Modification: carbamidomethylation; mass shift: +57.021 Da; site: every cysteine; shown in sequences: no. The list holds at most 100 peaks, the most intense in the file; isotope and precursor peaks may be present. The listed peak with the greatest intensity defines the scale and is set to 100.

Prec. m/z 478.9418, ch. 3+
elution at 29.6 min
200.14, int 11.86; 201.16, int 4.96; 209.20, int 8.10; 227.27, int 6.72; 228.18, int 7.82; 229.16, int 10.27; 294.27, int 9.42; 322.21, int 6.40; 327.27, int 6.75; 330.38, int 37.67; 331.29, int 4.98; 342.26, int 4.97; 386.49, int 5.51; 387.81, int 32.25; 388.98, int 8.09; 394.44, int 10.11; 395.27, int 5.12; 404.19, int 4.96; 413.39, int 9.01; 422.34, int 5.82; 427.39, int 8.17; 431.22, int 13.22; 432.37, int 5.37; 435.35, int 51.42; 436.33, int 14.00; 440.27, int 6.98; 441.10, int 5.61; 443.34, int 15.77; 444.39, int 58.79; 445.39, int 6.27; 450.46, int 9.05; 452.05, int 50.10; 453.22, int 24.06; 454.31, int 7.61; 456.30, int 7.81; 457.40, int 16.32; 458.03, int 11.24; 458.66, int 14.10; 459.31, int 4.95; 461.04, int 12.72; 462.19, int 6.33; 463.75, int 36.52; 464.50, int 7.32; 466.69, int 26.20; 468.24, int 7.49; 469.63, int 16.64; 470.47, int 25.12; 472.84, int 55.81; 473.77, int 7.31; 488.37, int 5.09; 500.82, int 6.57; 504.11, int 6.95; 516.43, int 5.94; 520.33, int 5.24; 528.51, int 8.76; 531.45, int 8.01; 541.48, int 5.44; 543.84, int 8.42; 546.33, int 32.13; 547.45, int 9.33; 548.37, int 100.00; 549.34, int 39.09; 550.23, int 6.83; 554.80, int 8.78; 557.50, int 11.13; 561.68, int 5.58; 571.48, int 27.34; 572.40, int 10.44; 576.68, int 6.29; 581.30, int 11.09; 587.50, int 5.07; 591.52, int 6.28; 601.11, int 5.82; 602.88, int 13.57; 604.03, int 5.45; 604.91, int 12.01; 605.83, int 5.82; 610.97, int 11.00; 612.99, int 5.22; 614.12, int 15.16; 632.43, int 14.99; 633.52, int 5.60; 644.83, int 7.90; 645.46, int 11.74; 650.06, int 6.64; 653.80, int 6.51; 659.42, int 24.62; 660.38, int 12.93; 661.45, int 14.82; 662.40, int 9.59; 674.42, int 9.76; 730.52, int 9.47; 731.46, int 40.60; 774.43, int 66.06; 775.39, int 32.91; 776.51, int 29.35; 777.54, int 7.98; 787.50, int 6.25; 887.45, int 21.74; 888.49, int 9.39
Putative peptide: HALIILDIDHFK (confidence 0.99)
Mods: none; Calculated monoisotopic mass: 1433.8031 Da; Share of listed intensity explained: 44%; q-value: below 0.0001; Observed mass: 1433.804 Da
What each peak is: 209.20: b2, 294.27: y2, 322.21: b3, 330.38: y5++, 387.81: y6++, 431.22: y3, 432.37: y3 M+1, 435.35: b4, 436.33: b4 M+1, 444.39: y7++, 500.82: y8++, 546.33: y4, 547.45: y4 M+1, 548.37: b5, 549.34: b5 M+1, 557.50: y9++, 571.48: b10++, 614.12: y10++, 659.42: y5, 660.38: y5 M+1, 661.45: b6, 774.43: y6, 775.39: y6 M+1, 887.45: y7, 888.49: y7 M+1

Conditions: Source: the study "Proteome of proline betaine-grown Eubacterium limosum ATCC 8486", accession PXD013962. Biological source: Eubacterium limosum. Conditions of this sample: strain: ATCC 8486; material: cells; medium: defined medium with 50 mM proline betaine; treatment: growth substrate proline betaine. Enzymatic digestion was performed using trypsin. Measurements were performed with Orbitrap Fusion as the instrument. Expect fragment mass errors of up to 0.5 m/z.